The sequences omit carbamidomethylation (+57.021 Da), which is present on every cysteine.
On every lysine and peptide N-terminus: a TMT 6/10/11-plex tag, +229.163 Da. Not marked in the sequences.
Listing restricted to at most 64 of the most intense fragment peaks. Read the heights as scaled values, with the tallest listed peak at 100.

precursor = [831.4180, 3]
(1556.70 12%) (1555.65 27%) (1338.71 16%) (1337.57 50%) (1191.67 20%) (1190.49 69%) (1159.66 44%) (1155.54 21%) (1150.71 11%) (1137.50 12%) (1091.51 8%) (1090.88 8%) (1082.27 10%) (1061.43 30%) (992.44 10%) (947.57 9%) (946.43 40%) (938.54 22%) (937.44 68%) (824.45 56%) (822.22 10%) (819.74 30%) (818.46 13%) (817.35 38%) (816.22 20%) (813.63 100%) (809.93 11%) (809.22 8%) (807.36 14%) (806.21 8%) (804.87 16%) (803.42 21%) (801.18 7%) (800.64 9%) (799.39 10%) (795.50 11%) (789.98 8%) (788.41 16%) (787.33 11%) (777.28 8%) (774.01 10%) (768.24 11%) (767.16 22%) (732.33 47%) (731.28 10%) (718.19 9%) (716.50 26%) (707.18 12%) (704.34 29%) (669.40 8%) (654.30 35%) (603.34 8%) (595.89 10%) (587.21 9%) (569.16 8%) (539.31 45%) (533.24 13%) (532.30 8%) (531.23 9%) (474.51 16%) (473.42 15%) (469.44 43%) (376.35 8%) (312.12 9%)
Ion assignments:
y2	312.12
y8(2+)	469.44
b8(2+)	531.23
b3	533.24
y4	539.31
y9-18(2+)	569.16
b9(2+)	595.89
y5	654.30
b10(2+)	669.40
b5	704.34
y11(2+)	716.50
y12(2+)	774.01
b6-18	799.39
y7-18	806.21
y7-17	807.36
b6	817.35
b6 iso1	818.46
y7	824.45
y8	937.44
y8 iso1	938.54
b7	946.43
b7 iso1	947.57
b8	1061.43
b17(2+)	1090.88
y9-18	1137.50
b18-18(2+)	1150.71
y9	1155.54
b18(2+)	1159.66
b9	1190.49
b9 iso1	1191.67
b10	1337.57
b10 iso1	1338.71
b11	1555.65
b11 iso1	1556.70
Possible sequences:
1. VGFGNLEDEFW(diox)LGLDNIHR | high, 90%
Calculated monoisotopic mass: 2491.2335 Da
From protein: Tenascin-R (Tnr, Q8BYI9)
Location: 1199-1217
Neutral mass: 2491.232 Da
Order not shown by the fragments: V1-F3, G4-N5, G13-L14, N16-I17

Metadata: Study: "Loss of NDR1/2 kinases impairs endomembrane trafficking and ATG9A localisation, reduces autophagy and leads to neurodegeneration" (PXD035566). Sample origin: Mus musculus. Sample details: strain: C57BL/6J background; material: hippocampus; time: postnatal day 20; extract: total proteome (phospho-enrichment flow-through), high-pH reversed-phase fraction; tmt mix: 5 control and 5 Ndr1/2 double knockout hippocampi; fraction: high-pH fraction 4. Protease for the digest: trypsin. Peptides were fragmented with CID and the spectra were recorded on Orbitrap Eclipse. Fragments were measured at unit resolution, so match them within 0.5 m/z.